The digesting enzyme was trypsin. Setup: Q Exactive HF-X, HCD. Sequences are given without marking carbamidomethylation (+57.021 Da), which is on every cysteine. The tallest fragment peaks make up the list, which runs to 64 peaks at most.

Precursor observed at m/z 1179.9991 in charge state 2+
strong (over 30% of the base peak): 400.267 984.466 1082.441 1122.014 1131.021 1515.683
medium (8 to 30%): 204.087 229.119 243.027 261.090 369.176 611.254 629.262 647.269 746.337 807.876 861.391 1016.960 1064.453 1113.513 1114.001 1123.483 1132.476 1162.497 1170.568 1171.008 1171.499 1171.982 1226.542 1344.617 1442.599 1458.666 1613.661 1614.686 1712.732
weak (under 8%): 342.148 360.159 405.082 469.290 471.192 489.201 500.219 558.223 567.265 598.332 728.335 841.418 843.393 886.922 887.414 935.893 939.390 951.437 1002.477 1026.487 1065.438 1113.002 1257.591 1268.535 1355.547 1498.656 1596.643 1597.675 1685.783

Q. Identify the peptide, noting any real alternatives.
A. EVMESAVGNSSGSGQNEES[+79.9663]PRK
Match probability: 99%

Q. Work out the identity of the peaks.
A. 229.12 [b2] | 261.09 [internal ME] | 342.15 [b3-H2O] | 360.16 [b3] | 400.27 [y3] | 469.29 [y4-H3PO4] | 471.19 [b4-H2O] | 489.20 [b4] | 558.22 [b5-H2O] | 567.27 [y4] | 598.33 [y5-H3PO4] | 629.26 [b6-H2O] | 647.27 [b6] | 728.34 [b7-H2O] | 746.34 [b7] | 807.88 [y16-H3PO4 2+] | 841.42 [y7-H3PO4] | 843.39 [y17-H3PO4 2+] | 886.92 [y18-H3PO4 2+] | 935.89 [y18 2+] | 939.39 [y7] | 951.44 [y19-H3PO4 2+] | 1016.96 [y20-H3PO4 2+] | 1026.49 [y9-H3PO4] | 1113.51 [y10-H3PO4] | 1131.02 [prec-H3PO4 2+] | 1170.57 [y11-H3PO4] | 1171.01 [prec-H2O 2+] | 1171.50 [prec-NH3 2+] | 1257.59 [y12-H3PO4] | 1268.54 [y11] | 1344.62 [y13-H3PO4] | 1355.55 [y12] | 1442.60 [y13] | 1458.67 [y14-H3PO4] | 1515.68 [y15-H3PO4] | 1596.64 [y15-NH3] | 1613.66 [y15] | 1685.78 [y17-H3PO4] | 1712.73 [y16]

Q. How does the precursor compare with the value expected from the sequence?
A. The theoretical m/z is 1179.9970, which gives an error of +1.8 ppm.

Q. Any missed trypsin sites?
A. Yes, 1: after R21.

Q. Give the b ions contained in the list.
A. b2, b3, b4, b6 and b7.

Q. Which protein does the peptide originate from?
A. F-box only protein 28 (FBXO28, Q9NVF7), residues 326 to 347.